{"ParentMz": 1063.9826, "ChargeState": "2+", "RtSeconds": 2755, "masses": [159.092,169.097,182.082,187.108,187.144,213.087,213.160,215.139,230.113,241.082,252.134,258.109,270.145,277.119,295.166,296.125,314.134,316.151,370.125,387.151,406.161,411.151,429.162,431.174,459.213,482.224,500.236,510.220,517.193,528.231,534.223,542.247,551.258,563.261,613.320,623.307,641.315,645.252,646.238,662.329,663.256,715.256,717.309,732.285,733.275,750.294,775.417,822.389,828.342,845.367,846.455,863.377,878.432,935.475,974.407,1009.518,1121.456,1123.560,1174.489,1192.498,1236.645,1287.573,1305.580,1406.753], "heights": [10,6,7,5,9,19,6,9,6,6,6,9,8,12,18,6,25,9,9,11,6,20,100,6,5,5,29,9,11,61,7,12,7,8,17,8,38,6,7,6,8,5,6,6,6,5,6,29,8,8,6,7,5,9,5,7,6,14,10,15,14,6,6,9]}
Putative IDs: {"QEEFESIEEALPDTDVLY": "almost certain"}
Modified residues: none
Mass error: -3.4 ppm
Intensity explained: 61%
Cleavages seen: 11 of 17
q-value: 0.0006
Protein's organism: Homo sapiens
Neutral mass: 2125.951 Da
Cleavage: one end was not made by the enzyme
Fragment assignments: 182.082 (y(1)), 295.166 (y(2)), 822.389 (y(7)), 935.475 (y(8)), 258.109 (b(2)), 387.151 (b(3)), 534.223 (b(4)), 663.256 (b(5)), 750.294 (b(6)), 863.377 (b(7)), 1121.456 (b(9)), 1192.498 (b(10)), 1305.580 (b(11)), 241.082 (b(2)-17), 370.125 (b(3)-17), 517.193 (b(4)-17), 645.252 (b(5)-18), 646.238 (b(5)-17), 732.285 (b(6)-18), 733.275 (b(6)-17), 845.367 (b(7)-18), 974.407 (b(8)-18), 1174.489 (b(10)-18), 1287.573 (b(11)-18), 230.113 (a(2)), 296.125 (internal PDT-18), 314.134 (internal PDT), 316.151 (internal TDV), 406.161 (internal EEF), 429.162 (internal PDTD), 528.231 (internal PDTDV), 641.315 (internal PDTDVL)

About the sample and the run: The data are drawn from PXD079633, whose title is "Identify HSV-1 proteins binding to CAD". Sample from Homo sapiens. The study asks which herpes simplex virus 1 proteins bind the host enzyme CAD, which HSV-1 activates to drive pyrimidine synthesis and RelA deamidation. HEK293T cells expressing Flag-tagged CAD were infected with HSV-1, and CAD complexes were pulled down with anti-Flag beads (IgG beads as control) for LC-MS/MS identification of interacting proteins. Sample conditions: strain: HEK293T; material: cell lysate; genotype: overexpression of Flag-tagged CAD; treatment: HSV-1 infection. Proteins were subjected to digestion with trypsin. Fragment spectra were generated by HCD and measured on Q Exactive.